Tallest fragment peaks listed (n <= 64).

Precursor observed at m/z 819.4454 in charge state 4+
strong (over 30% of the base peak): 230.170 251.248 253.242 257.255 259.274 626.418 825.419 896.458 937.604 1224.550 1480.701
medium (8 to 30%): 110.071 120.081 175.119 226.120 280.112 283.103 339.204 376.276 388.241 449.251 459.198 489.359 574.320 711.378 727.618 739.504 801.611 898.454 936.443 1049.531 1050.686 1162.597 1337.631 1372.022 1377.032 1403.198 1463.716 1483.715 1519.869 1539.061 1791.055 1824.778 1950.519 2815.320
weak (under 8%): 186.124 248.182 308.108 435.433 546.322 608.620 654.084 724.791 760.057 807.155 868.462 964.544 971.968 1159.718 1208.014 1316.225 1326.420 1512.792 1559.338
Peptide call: [TMT6plex]-SAWHNAPQLLC[Carbamidomethyl]FGDGQNVIPTIHIK[TMT6plex] (confidence 90%)
Modified residues: a TMT 6/10/11-plex tag on the N-terminus, carbamidomethylation on C11 and a TMT 6/10/11-plex tag on K25 | Formula: C143[13C]8H234N38[15N]2O39S | Monoisotopic mass: 3273.7487 Da | Precursor mass error: +1.2 ppm | Bonds covered: 11 of 24 | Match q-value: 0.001 | Measured neutral mass: 3273.752 Da
Assignments: 376.276 (y1) | 489.359 (y2) | 626.418 (y3) | 739.504 (y4) | 937.604 (y6) | 1050.686 (y7) | 388.241 (b2) | 574.320 (b3) | 711.378 (b4) | 825.419 (b5) | 896.458 (b6) | 546.322 (a3) | 868.462 (a6) | 339.204 (PQL internal) | 449.251 (PTIH internal) | 110.071 (imm H) | 120.081 (imm F) | 230.170 (tag ion)
Likely co-fragmented peptide: [TMT6plex]-ALGC[Carbamidomethyl]MSSLIWDR (2+, m/z 819.42): 175.119 (y1) | 936.443 (b7) | 1049.531 (b8) | 1224.550 (y10) | 1337.631 (y11) | 1463.716 (b11)

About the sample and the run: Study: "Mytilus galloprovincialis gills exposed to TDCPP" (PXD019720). Organism(s): Mytilus galloprovincialis. Recorded for this sample: run type: fraction series; material: gills; mixed conditions: control, solvent control (acetone) and TDCPP 10 µg/L at 7 and 28 days; extract: high pH reversed-phase peptide fraction; fraction: fraction 8. Proteolysis was carried out with trypsin. Recorded on LTQ Orbitrap Elite.